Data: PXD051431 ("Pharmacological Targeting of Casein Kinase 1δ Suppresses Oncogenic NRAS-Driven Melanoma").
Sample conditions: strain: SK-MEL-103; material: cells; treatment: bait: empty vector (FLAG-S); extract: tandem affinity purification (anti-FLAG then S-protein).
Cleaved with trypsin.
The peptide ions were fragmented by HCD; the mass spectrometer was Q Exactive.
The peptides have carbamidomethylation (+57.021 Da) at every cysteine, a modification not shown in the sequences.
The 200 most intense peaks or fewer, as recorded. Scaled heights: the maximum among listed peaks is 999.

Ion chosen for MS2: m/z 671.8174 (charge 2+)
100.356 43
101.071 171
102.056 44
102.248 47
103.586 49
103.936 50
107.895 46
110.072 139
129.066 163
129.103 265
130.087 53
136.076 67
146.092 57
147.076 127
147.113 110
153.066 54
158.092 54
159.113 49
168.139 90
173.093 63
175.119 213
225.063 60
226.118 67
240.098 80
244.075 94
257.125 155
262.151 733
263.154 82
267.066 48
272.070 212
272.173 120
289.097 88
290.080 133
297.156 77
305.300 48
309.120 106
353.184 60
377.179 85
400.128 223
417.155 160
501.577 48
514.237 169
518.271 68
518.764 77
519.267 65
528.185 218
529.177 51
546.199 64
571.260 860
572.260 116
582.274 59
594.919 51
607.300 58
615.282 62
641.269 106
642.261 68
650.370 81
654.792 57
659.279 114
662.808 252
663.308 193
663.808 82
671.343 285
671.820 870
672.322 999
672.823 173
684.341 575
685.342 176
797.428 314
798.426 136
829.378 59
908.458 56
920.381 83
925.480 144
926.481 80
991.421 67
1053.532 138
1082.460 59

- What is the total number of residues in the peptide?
  Residue count: 11.

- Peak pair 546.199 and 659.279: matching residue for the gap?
  The two peaks differ by 113.080; this matches leucine or isoleucine (L/I), residue mass 113.084.

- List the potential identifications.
  ECQQLIGHDSR
Match probability: 0.99

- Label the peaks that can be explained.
  101.071 [imm(Q)], 102.056 [a(1)], 110.072 [imm(H)], 158.092 [y(1)-NH3], 175.119 [y(1)], 257.125 [int(QQ)], 262.151 [y(2)], 263.154 [y(2) M+1], 272.070 [b(2)-H2O], 289.097 [int(CQ)], 290.080 [b(2)], 377.179 [y(3)], 400.128 [b(3)-H2O], 417.155 [int(CQQ)], 514.237 [y(4)], 518.271 [y(9)-H2O++], 518.764 [y(9)-NH3++], 519.267 [y(9)-NH3++ M+1], 528.185 [b(4)-H2O], 529.177 [b(4)-NH3], 546.199 [b(4)], 571.260 [y(5)], 572.260 [y(5) M+1], 607.300 [y(10)++], 641.269 [b(5)-H2O], 642.261 [b(5)-NH3], 659.279 [b(5)], 662.808 [precursor-H2O++], 663.308 [precursor-H2O++ M+1], 663.808 [precursor-H2O++ M+2], 684.341 [y(6)], 685.342 [y(6) M+1], 797.428 [y(7)], 798.426 [y(7) M+1], 829.378 [b(7)], 908.458 [y(8)-NH3], 925.480 [y(8)], 926.481 [y(8) M+1], 1053.532 [y(9)]

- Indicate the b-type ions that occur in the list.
  b2, b4, b5 and b7.

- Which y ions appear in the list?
  y1, y2, y3, y4, y5, y6, y7, y8, y9 and y10.

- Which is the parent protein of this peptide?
  Four and a half LIM domains protein 3 (FHL3, Q13643), residues 42 to 52.

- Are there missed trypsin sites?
  Zero.